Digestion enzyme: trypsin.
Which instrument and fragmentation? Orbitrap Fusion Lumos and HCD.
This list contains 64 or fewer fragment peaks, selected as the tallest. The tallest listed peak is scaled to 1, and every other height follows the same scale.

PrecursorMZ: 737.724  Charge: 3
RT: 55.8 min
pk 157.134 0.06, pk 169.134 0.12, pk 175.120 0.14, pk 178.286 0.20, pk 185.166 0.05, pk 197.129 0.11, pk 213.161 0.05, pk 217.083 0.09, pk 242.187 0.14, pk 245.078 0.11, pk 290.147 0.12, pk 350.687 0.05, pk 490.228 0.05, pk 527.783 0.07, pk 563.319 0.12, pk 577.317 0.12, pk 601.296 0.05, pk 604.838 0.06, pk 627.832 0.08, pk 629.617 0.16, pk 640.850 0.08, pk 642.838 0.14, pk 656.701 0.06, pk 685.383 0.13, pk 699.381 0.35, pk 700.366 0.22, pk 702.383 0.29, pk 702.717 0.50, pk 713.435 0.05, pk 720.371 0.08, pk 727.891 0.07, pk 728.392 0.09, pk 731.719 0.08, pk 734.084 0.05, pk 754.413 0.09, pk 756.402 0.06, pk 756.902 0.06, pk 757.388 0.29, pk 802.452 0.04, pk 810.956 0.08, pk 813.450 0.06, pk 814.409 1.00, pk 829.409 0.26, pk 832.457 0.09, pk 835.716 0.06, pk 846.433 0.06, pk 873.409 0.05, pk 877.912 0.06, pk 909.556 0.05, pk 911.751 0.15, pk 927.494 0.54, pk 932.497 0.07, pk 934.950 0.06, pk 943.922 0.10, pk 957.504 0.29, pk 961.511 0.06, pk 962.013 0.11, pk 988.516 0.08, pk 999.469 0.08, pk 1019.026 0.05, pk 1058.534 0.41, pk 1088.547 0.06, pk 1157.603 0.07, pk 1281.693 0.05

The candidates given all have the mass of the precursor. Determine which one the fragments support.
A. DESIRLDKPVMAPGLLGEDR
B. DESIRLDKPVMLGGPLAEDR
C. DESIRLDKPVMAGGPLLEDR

The answer is DESIRLDKPVMLGGPLAEDR, option B.

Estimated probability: 0.99
Identified fragments:
169.134 internal PV-CO
175.120 y1
197.129 internal PV
217.083 a2
245.078 b2
290.147 y2
350.687 y6²⁺
490.228 y4
527.783 b9²⁺
577.317 b10²⁺
601.296 b5
627.832 y12²⁺
642.838 b11²⁺
699.381 b12²⁺
700.366 y6
727.891 b13²⁺
728.392 b13²⁺ isotope
731.719 prec-H2O³⁺
756.402 b14²⁺
756.902 b14²⁺ isotope
757.388 y7
814.409 y8
829.409 b7
927.494 y9
957.504 b8
961.511 b18²⁺
962.013 b18²⁺ isotope
1019.026 b19²⁺
1058.534 y10
1157.603 y11